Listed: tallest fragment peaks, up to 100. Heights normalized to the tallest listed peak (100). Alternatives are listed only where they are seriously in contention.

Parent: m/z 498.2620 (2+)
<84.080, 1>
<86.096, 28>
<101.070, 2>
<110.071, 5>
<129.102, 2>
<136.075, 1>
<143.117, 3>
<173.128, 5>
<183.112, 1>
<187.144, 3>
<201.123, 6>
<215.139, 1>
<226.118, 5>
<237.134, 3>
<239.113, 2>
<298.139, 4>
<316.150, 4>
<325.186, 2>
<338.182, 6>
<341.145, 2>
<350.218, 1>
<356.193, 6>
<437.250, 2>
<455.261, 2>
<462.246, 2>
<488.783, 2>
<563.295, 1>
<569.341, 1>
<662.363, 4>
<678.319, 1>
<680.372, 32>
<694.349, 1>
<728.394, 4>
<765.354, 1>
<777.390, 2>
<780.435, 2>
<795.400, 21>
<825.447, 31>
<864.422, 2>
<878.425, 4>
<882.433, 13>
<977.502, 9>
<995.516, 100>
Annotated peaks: y3 = 356.193, y4 = 455.261, y6 = 680.372, y7 = 795.400, y8 = 882.433, b2 = 201.123, b3 = 316.150, b7 = 777.390, y3-H2O = 338.182, y4-H2O = 437.250, y6-H2O = 662.363, y8-H2O = 864.422, b2-H2O = 183.112, b3-H2O = 298.139, a2 = 173.128, precursor = 995.516, int. PQ = 226.118, int. VH = 237.134, int. HT = 239.113, int. PQV = 325.186, int. DPQ = 341.145, int. PQVH = 462.246, int. PQVHT = 563.295, imm(L/I) = 86.096, imm(Q) = 101.070, imm(H) = 110.071
Peptide: LSDPQVHTV (prob. 0.99)
Mods: none
Calculated monoisotopic mass: 994.5084 Da
Error: +1.1 ppm
Cleavages seen: 6 of 8
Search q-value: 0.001
Protein match: Cytoplasmic dynein 1 heavy chain 1 (DYNC1H1, Q14204)
Measured neutral mass: 994.509 Da

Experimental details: The sample was sourced from Homo sapiens. Sample details: run type: fraction series; strain: SK-N-MC expressing HLA-A*02:01; material: cells; health: Ewing sarcoma; treatment: untreated; extract: HLA class I peptides (bb7.2 immunoprecipitation); fraction: 2. The peptides were analyzed without enzymatic digestion. Acquisition instrument: Orbitrap Fusion.